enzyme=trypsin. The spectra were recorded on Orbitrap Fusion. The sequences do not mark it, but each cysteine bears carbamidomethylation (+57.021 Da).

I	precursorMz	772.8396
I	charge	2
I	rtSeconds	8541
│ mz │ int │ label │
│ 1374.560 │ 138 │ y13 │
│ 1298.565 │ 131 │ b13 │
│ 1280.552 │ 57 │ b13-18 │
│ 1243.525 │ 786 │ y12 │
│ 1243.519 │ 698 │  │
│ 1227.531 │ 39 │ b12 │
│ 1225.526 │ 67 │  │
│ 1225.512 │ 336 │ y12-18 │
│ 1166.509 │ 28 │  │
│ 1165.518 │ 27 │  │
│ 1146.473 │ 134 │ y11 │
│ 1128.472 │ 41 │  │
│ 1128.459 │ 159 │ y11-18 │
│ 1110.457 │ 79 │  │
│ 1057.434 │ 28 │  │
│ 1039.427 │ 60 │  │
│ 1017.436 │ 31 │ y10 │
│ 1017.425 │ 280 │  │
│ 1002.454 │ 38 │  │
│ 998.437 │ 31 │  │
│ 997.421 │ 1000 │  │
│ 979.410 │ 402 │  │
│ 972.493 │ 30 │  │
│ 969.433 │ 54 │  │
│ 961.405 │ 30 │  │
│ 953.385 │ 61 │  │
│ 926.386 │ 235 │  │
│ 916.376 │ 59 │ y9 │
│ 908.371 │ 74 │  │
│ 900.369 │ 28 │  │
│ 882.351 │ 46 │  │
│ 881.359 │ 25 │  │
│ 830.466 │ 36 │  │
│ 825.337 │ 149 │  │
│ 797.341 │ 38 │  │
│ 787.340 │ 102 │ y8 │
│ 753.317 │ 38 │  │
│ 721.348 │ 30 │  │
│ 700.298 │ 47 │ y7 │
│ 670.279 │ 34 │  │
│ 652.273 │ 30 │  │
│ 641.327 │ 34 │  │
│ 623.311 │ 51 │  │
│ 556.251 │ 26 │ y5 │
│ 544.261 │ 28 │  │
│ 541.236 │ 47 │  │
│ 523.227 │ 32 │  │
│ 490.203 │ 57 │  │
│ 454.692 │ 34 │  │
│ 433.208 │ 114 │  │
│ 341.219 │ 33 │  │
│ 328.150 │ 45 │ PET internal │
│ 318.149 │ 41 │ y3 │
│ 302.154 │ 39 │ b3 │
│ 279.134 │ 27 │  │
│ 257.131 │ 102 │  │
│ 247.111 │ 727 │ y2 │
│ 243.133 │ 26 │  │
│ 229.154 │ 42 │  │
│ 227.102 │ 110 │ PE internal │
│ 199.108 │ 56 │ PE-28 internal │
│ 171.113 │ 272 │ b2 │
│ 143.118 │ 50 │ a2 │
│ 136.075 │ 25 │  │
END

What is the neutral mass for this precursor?
1543.665 Da [(m/z − 1.00728) × 2].

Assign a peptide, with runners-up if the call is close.
1. VAMPETESSGHTAPM (99%)